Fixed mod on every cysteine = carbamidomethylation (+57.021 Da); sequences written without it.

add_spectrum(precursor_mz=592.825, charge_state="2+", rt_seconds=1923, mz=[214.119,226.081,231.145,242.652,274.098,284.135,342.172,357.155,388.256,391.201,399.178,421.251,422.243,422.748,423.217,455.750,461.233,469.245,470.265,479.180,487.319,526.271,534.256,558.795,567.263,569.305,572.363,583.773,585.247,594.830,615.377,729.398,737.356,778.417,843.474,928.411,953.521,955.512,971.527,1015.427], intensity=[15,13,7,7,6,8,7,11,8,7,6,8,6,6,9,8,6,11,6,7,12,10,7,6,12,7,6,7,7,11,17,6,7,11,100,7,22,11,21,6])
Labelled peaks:
388.256 → y3
487.319 → y4
615.377 → y5
843.474 → y7
422.243 → y7 2+
971.527 → y8
214.119 → b2
342.172 → b3
729.398 → y6-NH3
357.155 → int. QPM
569.305 → int. PMQVI
Putative peptide: VNQPMQVIQK
ID confidence: firm
Mods: none | Molecular formula: C51H89N15O15S | Explained intensity: 46% | Backbone bonds with an ion: 5 of 9 | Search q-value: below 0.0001 | Observed mass: 1183.635 Da

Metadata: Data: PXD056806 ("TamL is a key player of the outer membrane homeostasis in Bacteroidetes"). The origin of the sample is Flavobacterium johnsoniae. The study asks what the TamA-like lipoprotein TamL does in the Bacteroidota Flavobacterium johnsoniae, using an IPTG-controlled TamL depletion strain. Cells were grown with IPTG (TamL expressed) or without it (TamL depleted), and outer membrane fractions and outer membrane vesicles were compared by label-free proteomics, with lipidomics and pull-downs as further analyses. Sample details: medium: CYE medium. Protease: trypsin. MS/MS acquired on timsTOF Pro.